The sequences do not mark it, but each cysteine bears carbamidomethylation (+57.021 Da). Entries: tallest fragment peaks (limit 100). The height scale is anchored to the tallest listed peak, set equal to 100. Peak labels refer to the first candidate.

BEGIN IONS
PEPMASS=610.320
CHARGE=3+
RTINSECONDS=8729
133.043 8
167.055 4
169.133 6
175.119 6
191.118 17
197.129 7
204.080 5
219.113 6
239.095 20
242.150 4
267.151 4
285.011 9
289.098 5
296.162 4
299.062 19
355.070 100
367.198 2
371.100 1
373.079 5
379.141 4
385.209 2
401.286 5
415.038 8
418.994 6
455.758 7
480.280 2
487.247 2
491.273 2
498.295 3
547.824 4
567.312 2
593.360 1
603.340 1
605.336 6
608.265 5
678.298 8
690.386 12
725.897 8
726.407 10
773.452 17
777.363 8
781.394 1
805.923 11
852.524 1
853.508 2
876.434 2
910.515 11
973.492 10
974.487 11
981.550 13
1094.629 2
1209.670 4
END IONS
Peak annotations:
imm. C(cam) 133.04
y1+ 175.12
a2+ 191.12
b2+ 219.11
internal AGI 242.15
internal CAG 289.10
b3+ 379.14
y3+ 401.29
y8++ 455.76
y9++ 491.27
y4-H2O+ 498.30
y10++ 547.82
y5+ 603.34
y11++ 605.34
y13++ 690.39
y14++ 725.90
y7+ 773.45
y15++ 805.92
y8+ 910.52
y9+ 981.55
y10+ 1094.63
y11+ 1209.67
Proposed peptide: AFCAGIDIAHGLSDILR
Certainty: confident
Other possibilities: n/a
Mods: only the fixed ones | Formula: C80H129N23O24S | Theoretical neutral mass: 1827.9302 Da | Matched intensity: 37% | Backbone bonds with an ion: 11 of 16 | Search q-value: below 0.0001 | Protein match: Delta(3,5)-Delta(2,4)-dienoyl-CoA isomerase, mitochondrial (CELE_Y25C1A.13, Q9TYL2) | Position in protein: 82-98 | Protein's organism: Caenorhabditis elegans | Stretches of unproven order: A1-F2, G5-I6, G11-L12, S13-D14
Likely co-fragmented peptide: EIAALLQIPVVAGTCNR (3+, m/z 609.01): b4+ 385.21, y6+ 678.30, y7+ 777.36, b8+ 852.52, y8+ 876.43, y9+ 973.49

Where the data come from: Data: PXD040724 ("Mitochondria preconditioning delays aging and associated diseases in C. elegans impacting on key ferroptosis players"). The material is from Caenorhabditis elegans. The study asks whether mild iron depletion, through frataxin silencing or the iron chelator bipyridine, protects C. elegans against hypoxia-, age- and proteotoxicity-induced neuromuscular decline, possibly by counteracting ferroptosis. Proteomics of worm lysates was used to examine the mechanism. Recorded for this sample: material: whole worms; extract: tryptic digest of worm lysate. Digestion enzyme: trypsin. Instrument: Q Exactive.